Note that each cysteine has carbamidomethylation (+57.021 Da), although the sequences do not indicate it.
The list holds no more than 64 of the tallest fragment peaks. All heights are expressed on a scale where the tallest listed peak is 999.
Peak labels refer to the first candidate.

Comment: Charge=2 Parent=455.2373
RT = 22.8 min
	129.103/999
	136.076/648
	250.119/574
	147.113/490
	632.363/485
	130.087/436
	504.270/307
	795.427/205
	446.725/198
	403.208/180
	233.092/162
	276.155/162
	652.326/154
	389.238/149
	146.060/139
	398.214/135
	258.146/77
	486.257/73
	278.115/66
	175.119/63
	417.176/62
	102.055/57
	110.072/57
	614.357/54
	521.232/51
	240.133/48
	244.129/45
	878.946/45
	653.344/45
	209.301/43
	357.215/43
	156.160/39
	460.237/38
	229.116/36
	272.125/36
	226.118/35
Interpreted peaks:
* 147.11 = y_1 +K
* 276.16 = y_2 +E
* 389.24 = y_3 +L
* 504.27 = y_4 +D
* 632.36 = y_5 +K
* 795.43 = y_6 +Y
* 398.21 = y_6 2+
* 278.12 = b_2 +NY
* 521.23 = b_4 +KD
* 129.10 = y_1-H2O
* 130.09 = y_1-NH3
* 258.15 = y_2-H2O
* 486.26 = y_4-H2O
* 614.36 = y_5-H2O
* 250.12 = a_2
* 446.73 = precursor-NH3 2+
* 244.13 = KD internal
* 357.22 = KDL internal
* 102.06 = imm. E
* 136.08 = imm. Y
Proposed sequence: NYKDLEK
Certainty: near certain
Modified residues: none
Calculated mass: 908.4603 Da
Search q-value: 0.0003
Protein match: Mitochondrial transcription rescue factor 1 (MTRES1, Q9P0P8)
Taxon: Homo sapiens
Precursor neutral mass: 908.460 Da

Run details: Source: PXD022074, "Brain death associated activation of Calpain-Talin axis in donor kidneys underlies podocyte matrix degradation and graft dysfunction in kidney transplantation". The biological material was derived from Homo sapiens. The sample: run type: fraction series; material: kidney cortex biopsy, pooled; fraction: gel slice 20. Enzyme: trypsin. Mass spectrometer used: Q Exactive HF.